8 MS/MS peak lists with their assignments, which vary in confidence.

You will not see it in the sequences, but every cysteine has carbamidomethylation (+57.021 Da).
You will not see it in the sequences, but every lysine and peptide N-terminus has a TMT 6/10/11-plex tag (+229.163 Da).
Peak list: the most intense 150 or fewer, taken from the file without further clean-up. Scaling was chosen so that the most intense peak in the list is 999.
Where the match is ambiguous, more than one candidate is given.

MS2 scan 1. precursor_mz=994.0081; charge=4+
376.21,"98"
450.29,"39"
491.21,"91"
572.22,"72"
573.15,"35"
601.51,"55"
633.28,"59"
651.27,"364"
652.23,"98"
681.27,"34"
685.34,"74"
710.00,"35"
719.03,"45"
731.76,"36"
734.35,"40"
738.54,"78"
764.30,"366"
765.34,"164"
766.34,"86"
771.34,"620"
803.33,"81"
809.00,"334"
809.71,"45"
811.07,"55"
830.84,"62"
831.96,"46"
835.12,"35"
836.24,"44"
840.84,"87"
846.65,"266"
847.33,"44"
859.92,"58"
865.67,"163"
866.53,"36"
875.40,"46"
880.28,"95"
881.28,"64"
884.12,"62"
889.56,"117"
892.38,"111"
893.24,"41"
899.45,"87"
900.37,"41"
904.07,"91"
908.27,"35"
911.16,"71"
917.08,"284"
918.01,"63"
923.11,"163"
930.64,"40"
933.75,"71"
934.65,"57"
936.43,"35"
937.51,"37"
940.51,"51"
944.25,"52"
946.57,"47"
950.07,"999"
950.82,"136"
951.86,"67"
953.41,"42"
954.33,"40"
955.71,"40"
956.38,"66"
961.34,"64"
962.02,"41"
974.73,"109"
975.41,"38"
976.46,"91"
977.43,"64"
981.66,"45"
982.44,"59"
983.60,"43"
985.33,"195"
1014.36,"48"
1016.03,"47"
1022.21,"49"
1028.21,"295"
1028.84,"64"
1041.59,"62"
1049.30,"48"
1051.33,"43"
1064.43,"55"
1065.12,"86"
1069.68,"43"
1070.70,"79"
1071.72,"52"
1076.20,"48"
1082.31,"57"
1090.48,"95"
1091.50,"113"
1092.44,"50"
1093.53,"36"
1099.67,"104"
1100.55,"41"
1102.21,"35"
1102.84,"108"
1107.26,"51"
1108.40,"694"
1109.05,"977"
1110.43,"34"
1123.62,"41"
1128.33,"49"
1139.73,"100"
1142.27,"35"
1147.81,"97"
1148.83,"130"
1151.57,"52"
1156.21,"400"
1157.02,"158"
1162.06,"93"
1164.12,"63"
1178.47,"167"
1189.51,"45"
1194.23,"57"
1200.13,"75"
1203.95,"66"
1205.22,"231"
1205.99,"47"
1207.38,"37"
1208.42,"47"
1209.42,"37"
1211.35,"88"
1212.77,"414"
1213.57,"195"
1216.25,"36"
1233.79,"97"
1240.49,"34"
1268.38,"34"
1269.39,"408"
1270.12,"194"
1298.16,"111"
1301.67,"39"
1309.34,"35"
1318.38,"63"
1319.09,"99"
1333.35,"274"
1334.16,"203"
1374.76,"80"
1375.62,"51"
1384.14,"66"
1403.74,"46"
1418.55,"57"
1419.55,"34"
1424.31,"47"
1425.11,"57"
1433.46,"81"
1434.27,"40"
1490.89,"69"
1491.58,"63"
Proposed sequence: LTPKPETS[Phospho]FEENDGNIILGATVDTQLCDK
Reliability: uncertain, 45%
Next best: LT[Phospho]PKPETSFEENDGNIILGATVDTQLCDK (outside chance, 35%); LTPKPET[Phospho]SFEENDGNIILGATVDTQLCDK (outside chance, 20%)
Species: Homo sapiens
Peak assignments (best match):
376.21 y1
491.21 y2
651.27 y3
652.23 y3 iso1
764.30 y4
765.34 y4 iso1
892.38 y5
893.24 y5 iso1
899.45 b11(2+)
976.46 y6-NH3
977.43 y6-NH3 iso1
1090.48 y7-H2O or b15-H2O(2+)
1091.50 y7-NH3
1092.44 y7-NH3 iso1
1099.67 b15(2+)
1108.40 y7
1156.21 b16(2+)
1212.77 b17(2+)
1269.39 b18(2+)
1298.16 b19(2+)
1333.35 b20(2+)
1433.46 b22(2+)

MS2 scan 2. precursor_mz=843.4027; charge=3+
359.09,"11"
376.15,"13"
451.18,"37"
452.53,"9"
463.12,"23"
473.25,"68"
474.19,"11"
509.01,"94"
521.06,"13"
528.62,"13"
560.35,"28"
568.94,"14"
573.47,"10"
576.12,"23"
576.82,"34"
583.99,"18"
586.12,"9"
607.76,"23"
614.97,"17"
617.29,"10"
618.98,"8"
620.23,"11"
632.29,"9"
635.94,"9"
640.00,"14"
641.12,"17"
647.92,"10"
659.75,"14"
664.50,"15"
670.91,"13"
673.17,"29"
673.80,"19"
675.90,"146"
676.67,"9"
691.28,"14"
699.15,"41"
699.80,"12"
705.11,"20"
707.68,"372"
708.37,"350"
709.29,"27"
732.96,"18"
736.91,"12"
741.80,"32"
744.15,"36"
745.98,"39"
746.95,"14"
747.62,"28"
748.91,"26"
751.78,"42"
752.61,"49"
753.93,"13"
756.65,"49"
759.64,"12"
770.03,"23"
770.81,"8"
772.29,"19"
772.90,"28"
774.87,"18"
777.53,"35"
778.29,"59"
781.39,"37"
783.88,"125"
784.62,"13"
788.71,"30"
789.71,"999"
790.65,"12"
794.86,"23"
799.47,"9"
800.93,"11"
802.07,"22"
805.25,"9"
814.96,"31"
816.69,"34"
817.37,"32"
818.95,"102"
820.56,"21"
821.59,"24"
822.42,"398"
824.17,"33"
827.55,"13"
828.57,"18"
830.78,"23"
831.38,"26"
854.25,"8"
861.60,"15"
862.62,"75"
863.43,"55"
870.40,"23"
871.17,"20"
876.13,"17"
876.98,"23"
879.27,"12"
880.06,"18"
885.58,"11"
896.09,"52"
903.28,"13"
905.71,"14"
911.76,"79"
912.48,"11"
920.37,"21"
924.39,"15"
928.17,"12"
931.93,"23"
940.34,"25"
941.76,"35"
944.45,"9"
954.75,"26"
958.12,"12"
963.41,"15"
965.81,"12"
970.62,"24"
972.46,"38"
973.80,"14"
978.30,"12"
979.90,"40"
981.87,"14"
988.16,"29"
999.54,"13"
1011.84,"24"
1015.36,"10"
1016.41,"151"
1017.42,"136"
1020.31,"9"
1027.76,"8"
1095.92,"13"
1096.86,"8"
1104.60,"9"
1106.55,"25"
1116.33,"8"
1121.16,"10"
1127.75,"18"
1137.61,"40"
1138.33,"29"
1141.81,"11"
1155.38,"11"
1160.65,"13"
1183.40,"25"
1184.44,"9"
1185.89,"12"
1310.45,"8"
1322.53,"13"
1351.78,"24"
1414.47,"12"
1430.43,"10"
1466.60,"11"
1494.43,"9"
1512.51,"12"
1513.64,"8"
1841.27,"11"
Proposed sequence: EECPRPM[Oxidation]SIS[Phospho]PPDFSPK
Reliability: favoured, 70%
Next best: EECPRPM[Oxidation]S[Phospho]ISPPDFSPK (outside chance, 25%)
Species: Homo sapiens
Peak assignments (best match):
473.25 y2
474.19 y2 iso1
509.01 y7(2+)
560.35 y3
707.68 y4 or b10-H3PO4(2+)
822.42 y5
862.62 b13-H3PO4(2+)
1016.41 y7
1183.40 y8
1184.44 y8 iso1

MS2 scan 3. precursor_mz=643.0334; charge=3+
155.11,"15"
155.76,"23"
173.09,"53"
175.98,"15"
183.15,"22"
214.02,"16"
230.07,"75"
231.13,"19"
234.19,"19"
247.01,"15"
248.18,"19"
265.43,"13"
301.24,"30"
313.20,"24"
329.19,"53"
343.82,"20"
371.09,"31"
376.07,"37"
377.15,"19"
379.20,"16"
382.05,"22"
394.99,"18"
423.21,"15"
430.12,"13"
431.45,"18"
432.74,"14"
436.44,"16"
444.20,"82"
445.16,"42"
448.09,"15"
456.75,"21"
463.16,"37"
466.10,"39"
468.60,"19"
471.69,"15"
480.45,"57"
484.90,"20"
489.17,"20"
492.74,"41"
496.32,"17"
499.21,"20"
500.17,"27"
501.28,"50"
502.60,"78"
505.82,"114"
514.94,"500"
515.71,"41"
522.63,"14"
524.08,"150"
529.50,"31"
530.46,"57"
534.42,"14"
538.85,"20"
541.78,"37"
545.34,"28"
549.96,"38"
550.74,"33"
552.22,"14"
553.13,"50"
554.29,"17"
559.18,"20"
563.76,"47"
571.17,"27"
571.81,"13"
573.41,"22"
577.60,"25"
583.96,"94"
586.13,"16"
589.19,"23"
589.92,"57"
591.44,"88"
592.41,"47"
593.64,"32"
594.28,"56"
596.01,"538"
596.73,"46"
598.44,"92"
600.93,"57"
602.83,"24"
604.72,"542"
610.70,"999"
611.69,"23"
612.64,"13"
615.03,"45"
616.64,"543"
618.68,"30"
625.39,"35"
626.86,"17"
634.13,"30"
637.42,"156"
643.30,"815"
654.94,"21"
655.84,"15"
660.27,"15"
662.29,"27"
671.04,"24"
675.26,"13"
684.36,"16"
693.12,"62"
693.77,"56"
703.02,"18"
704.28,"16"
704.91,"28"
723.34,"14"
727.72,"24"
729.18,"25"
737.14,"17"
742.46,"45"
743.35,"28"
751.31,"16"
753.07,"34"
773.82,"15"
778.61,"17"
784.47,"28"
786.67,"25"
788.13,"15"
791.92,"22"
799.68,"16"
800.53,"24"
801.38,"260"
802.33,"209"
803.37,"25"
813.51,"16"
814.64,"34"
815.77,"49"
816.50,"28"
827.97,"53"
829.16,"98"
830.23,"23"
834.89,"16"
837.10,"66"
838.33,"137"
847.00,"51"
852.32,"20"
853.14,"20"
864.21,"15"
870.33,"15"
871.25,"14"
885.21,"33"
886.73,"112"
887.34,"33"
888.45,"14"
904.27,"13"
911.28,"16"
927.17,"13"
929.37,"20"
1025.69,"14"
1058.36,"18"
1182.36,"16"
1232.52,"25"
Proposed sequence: VDGKTS[Phospho]PIQSK
Reliability: secure, 98%
Cleavages seen: 6 of 10; Species: Homo sapiens
Peak assignments:
301.24 a1
329.19 b1
444.20 b2
463.16 y2
501.28 b3
514.94 b6-H3PO4(2+)
591.44 y3
610.70 prec-H3PO4(3+)
637.42 prec-H2O(3+)
742.46 y9(2+)
801.38 y5

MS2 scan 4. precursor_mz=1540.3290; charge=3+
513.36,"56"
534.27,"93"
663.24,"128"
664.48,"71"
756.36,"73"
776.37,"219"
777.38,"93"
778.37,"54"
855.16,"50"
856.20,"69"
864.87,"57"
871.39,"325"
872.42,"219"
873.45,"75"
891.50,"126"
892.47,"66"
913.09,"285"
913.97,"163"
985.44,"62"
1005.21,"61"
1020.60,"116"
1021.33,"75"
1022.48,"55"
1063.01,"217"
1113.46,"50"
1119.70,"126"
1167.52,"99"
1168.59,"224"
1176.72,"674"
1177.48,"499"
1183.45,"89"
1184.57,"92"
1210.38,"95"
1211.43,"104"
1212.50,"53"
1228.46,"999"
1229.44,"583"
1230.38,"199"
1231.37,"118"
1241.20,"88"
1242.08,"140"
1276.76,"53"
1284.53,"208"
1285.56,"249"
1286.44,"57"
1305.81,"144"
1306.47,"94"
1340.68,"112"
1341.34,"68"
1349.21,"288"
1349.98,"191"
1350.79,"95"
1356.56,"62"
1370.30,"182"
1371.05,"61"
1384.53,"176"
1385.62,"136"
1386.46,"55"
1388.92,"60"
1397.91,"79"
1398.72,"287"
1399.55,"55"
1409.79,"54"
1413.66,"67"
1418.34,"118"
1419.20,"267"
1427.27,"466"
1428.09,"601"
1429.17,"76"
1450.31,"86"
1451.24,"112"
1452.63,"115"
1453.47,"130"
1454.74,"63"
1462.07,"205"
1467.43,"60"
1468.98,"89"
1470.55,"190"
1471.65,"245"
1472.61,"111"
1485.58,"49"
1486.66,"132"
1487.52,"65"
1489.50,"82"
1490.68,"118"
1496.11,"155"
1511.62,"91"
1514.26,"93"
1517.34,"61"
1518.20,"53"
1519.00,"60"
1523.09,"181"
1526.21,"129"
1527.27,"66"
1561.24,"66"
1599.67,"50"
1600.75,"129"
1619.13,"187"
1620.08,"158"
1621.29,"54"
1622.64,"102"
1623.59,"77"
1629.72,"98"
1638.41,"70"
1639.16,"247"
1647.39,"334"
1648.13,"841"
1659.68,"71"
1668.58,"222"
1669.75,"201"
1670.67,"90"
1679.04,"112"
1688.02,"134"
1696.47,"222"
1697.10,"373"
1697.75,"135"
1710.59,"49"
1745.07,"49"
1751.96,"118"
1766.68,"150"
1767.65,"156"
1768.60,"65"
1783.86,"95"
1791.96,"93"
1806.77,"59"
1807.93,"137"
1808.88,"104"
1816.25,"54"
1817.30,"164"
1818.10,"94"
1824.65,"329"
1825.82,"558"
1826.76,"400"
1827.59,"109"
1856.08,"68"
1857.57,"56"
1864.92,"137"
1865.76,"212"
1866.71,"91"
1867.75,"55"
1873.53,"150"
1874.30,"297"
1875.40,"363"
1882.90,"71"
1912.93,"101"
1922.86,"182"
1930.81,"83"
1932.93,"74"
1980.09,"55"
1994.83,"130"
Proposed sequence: SPVNEDNQDGVTHSDGAGNLDEEQDS[Phospho]EGETYEDIEASK
Reliability: favoured, 75%
Next best: SPVNEDNQDGVTHSDGAGNLDEEQDSEGET[Phospho]YEDIEASK (outside chance, 20%)
Species: Homo sapiens
Peak assignments (best match):
513.36 b3
534.27 y3
663.24 y4
756.36 b5
776.37 y5
777.38 y5 iso1
871.39 b6
872.42 b6 iso1
891.50 y6
913.09 b15(2+)
985.44 b7
1020.60 y7
1113.46 b8
1176.72 b21(2+)
1183.45 y8
1211.43 b9-NH3
1212.50 b9-NH3 iso1
1228.46 b9
1229.44 b9 iso1
1241.20 b22(2+)
1284.53 y9
1285.56 b10
1286.44 b10 iso1
1305.81 b23(2+) or y20(2+)
1349.21 y23-H3PO4(2+)
1384.53 b11
1385.62 b11 iso1
1413.66 y10
1427.27 b25(2+)
1450.31 y25-H3PO4(2+)
1452.63 y11-H2O
1470.55 y11
1485.58 b12
1526.21 b27-H3PO4(2+)
1599.67 y12
1619.13 b29-H3PO4(2+) or y28-H3PO4(2+)
1622.64 b13
1623.59 b13 iso1
1647.39 y29-H3PO4(2+)
1668.58 y13-H3PO4 or b29(2+)
1696.47 y29(2+)
1766.68 y13
1767.65 y13 iso1
1783.86 y14-H3PO4
1806.77 b15-H2O
1824.65 b15
1825.82 y32-H3PO4(2+)
1864.92 b32(2+)
1873.53 b33-H3PO4(2+)

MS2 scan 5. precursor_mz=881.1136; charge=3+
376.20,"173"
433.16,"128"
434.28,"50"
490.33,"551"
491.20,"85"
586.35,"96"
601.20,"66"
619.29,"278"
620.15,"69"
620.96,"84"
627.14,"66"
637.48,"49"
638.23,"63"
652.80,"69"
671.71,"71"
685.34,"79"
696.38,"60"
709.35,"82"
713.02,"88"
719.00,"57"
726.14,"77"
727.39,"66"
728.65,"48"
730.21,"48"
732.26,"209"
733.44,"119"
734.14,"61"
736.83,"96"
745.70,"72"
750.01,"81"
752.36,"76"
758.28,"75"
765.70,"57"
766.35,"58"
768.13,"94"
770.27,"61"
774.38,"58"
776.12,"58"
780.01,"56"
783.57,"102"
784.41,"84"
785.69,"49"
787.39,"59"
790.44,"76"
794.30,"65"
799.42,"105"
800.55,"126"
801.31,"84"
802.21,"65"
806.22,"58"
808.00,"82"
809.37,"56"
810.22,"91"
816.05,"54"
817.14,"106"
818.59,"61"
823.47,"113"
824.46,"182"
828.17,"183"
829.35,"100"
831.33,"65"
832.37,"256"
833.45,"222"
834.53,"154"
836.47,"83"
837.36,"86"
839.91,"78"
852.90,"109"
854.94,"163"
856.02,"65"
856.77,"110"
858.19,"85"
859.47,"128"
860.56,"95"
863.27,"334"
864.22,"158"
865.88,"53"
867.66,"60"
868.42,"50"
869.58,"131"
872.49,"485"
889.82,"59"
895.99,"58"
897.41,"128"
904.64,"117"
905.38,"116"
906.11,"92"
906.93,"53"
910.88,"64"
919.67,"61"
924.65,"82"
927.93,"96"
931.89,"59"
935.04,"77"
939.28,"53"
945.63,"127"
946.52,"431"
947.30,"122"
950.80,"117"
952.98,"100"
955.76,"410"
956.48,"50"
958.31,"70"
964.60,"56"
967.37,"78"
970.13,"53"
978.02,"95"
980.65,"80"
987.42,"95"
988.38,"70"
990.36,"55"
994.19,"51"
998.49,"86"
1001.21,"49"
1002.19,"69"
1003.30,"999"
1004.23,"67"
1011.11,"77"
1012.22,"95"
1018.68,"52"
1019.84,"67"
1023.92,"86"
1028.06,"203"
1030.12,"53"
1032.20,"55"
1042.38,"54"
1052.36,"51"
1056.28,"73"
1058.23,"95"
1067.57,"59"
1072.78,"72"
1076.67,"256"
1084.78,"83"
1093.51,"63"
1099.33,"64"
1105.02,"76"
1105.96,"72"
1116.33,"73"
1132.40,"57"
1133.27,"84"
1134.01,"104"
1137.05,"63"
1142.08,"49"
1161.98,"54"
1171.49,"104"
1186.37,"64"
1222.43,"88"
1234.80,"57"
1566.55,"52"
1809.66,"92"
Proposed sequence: EVDEVDAALS[Phospho]DLEITLEGGK
Reliability: secure, 99%
Cleavages seen: 11 of 19; Species: Homo sapiens
Peak assignments:
376.20 y1
433.16 y2
434.28 y2 iso1
490.33 y3
491.20 y3 iso1
619.29 y4
620.15 y4 iso1
620.96 b10-H3PO4(2+)
732.26 y5
733.44 y5 iso1
799.42 b13-H3PO4(2+)
828.17 y13(2+)
833.45 y6
834.53 y6 iso1
863.27 y14(2+)
905.38 b14(2+)
946.52 y7
955.76 b15(2+)
987.42 b7
988.38 b7 iso1
1003.30 b16-H2O(2+)
1012.22 b16(2+)
1076.67 b17(2+)
1084.78 b19-H3PO4(2+)
1105.02 b18(2+)
1142.08 y19(2+)
1171.49 b9

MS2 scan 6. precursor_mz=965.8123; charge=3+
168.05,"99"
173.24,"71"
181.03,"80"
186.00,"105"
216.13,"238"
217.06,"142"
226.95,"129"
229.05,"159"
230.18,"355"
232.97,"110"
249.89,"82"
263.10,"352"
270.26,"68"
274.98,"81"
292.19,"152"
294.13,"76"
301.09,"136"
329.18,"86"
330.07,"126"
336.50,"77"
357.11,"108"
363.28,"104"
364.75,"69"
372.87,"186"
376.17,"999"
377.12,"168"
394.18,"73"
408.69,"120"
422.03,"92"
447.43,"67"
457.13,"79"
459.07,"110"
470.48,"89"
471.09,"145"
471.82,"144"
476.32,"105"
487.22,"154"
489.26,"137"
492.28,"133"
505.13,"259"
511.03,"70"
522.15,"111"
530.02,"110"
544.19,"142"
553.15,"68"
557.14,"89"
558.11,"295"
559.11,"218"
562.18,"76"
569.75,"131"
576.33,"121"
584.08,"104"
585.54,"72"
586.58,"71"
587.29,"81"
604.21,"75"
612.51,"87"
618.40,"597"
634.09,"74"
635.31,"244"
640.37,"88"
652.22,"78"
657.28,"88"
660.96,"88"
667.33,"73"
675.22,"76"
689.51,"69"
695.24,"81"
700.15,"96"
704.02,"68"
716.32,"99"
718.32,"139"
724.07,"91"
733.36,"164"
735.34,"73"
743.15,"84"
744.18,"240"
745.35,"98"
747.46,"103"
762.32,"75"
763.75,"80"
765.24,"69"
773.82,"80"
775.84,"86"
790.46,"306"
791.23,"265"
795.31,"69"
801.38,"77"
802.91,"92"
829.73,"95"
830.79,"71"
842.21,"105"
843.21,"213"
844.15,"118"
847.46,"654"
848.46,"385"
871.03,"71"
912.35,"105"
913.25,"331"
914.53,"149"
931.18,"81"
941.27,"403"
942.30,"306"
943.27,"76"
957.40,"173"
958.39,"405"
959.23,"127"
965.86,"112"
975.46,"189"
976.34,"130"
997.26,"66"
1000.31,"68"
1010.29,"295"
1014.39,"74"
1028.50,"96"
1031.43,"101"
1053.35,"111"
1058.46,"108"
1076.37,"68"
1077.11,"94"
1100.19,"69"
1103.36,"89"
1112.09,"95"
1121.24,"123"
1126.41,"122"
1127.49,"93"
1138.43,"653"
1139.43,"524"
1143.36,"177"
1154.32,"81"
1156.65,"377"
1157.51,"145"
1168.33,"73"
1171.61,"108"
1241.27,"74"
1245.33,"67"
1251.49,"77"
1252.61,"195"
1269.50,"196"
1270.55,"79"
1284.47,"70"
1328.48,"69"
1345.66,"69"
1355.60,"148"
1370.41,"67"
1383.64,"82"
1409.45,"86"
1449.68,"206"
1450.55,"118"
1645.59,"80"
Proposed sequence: SGT[Phospho]TWVSQILDM[Oxidation]IYQGGDLEK
Reliability: uncertain, 45%
Next best: SGTT[Phospho]WVSQILDM[Oxidation]IYQGGDLEK (outside chance, 35%); S[Phospho]GTTWVSQILDM[Oxidation]IYQGGDLEK (outside chance, 15%)
Peak assignments (best match):
376.17 y1
377.12 y1 iso1
457.13 b3-H3PO4
487.22 y2-H2O
505.13 y2
618.40 y3
700.15 y10(2+) or b11-H3PO4(2+)
716.32 y4-NH3
733.36 y4
773.82 b12-H3PO4(2+)
790.46 y5
842.21 b5
847.46 y6
848.46 y6 iso1
941.27 b6
942.30 b6 iso1
957.40 y7-H2O
958.39 y7-NH3
959.23 y7-NH3 iso1
975.46 y7
976.34 y7 iso1
1010.29 b7-H2O
1028.50 b7
1053.35 b16(2+)
1058.46 b8-H3PO4
1138.43 y8
1156.65 b8
1157.51 b8 iso1
1241.27 y20-H3PO4(2+)
1269.50 b9
1270.55 b9 iso1
1284.47 b10-H3PO4

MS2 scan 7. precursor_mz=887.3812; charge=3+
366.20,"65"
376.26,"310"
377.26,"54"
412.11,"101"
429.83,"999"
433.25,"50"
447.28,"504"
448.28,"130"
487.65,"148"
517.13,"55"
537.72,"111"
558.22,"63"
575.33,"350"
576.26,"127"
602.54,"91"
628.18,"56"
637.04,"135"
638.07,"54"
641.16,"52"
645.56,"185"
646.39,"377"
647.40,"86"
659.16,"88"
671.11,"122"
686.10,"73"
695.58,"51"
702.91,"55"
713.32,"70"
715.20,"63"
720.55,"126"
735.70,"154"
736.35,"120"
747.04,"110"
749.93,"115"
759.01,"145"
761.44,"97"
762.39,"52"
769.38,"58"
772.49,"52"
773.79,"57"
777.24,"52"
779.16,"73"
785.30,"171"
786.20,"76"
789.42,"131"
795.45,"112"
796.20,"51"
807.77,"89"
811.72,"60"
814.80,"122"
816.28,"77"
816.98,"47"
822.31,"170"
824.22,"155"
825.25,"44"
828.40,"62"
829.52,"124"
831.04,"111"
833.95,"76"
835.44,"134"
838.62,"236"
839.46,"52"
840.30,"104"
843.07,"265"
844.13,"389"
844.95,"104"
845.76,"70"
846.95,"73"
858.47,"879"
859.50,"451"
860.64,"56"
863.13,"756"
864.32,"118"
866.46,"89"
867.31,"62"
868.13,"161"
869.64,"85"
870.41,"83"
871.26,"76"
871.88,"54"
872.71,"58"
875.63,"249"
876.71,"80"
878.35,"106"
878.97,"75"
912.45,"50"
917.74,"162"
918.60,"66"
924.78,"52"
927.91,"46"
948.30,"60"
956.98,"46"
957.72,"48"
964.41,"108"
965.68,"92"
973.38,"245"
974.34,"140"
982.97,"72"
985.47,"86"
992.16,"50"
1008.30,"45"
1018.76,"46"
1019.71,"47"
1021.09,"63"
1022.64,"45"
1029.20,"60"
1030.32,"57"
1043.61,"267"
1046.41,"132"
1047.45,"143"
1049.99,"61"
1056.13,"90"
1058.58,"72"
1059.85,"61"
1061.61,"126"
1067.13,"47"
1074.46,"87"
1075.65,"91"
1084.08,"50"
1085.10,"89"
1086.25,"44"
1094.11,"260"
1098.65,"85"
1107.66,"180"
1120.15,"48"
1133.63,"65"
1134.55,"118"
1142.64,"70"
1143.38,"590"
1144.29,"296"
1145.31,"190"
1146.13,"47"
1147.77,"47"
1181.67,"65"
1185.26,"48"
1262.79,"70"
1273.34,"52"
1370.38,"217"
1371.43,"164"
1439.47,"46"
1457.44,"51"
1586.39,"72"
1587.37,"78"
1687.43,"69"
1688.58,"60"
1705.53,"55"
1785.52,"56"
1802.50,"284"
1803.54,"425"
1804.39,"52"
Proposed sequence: TWDDDS[Phospho]DPESETDPDAQAK
Reliability: favoured, 80%
Next best: T[Phospho]WDDDSDPESETDPDAQAK (outside chance, 15%)
Species: Homo sapiens
Peak assignments (best match):
376.26 y1
377.26 y1 iso1
429.83 y6(2+)
447.28 y2
448.28 y2 iso1
537.72 y8(2+)
575.33 y3
576.26 y3 iso1
602.54 y9(2+)
646.39 y4
647.40 y4 iso1
749.93 y12-H2O(2+)
759.01 y12(2+)
761.44 y5
762.39 y5 iso1
795.45 b12-H3PO4(2+)
835.44 b12-H2O(2+)
844.13 b12(2+)
858.47 y6
859.50 y6 iso1
973.38 y7
974.34 y7 iso1
1043.61 b16(2+)
1046.41 b7-H3PO4
1058.58 b17-H3PO4(2+)
1074.46 y8
1094.11 b18-H3PO4(2+)
1107.66 b17(2+)
1143.38 b18(2+) or b8-H3PO4
1370.38 b9
1371.43 b9 iso1
1439.47 b10-H2O
1457.44 b10
1802.50 b13

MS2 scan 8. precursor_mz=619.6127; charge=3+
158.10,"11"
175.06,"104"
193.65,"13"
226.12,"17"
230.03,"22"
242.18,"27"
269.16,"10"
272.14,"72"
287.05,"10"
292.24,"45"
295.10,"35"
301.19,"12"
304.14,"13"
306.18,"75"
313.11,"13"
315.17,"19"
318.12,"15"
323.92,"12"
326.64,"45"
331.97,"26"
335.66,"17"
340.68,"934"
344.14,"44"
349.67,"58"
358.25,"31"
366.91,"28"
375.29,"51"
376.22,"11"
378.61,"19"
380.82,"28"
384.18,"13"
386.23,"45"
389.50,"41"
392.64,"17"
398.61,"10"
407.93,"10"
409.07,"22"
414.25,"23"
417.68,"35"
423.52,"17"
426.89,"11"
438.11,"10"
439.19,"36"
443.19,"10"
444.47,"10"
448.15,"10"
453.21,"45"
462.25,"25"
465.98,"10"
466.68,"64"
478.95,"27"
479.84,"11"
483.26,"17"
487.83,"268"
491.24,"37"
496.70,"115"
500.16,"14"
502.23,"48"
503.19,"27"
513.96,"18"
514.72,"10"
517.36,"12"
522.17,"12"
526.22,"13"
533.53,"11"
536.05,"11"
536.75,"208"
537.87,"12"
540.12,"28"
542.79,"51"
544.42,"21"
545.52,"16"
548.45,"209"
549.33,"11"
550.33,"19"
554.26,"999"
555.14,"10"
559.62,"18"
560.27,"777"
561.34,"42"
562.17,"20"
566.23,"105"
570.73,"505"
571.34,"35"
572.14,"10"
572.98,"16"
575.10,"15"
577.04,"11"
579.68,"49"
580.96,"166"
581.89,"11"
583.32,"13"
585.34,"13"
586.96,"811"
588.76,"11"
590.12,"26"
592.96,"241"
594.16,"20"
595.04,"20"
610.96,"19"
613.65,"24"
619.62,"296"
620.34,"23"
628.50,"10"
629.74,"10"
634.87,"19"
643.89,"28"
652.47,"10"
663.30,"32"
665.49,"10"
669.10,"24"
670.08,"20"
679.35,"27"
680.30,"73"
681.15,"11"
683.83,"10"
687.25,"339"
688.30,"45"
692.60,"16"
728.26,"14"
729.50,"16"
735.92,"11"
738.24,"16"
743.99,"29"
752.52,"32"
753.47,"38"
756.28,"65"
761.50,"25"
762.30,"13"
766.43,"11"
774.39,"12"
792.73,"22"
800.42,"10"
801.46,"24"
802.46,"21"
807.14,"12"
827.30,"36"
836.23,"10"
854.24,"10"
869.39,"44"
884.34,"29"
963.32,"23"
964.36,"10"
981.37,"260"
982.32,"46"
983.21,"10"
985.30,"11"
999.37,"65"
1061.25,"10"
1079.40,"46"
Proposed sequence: RPQS[Phospho]PGAS[Phospho]PSQAER
Reliability: secure, 99%
Cleavages seen: 7 of 13; Species: Homo sapiens
Peak assignments:
175.06 y1
340.68 b4-H3PO4(2+)
375.29 y3
376.22 y3 iso1
386.23 b1
414.25 y8-H3PO4(2+)
417.68 b6-H3PO4(2+)
453.21 b7-H3PO4(2+)
502.23 b7(2+)
536.75 b8-H3PO4(2+)
586.96 prec-H3PO4(3+)
590.12 y5
680.30 b4-H3PO4
681.15 b4-H3PO4 iso1
687.25 y6
688.30 y6 iso1
756.28 y7-H3PO4
792.73 b13-H3PO4(2+)
827.30 y8-H3PO4
884.34 y9-H3PO4
981.37 y10-H3PO4
1079.40 y10

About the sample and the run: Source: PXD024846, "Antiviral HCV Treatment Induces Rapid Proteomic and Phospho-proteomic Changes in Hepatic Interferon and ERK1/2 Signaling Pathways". The origin of the sample is Homo sapiens. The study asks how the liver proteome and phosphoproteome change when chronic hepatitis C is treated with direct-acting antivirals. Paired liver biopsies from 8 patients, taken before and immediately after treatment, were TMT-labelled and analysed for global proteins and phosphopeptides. What were the spectra measured on? Orbitrap Fusion. Fragments were measured at unit resolution, so match them within 0.5 m/z.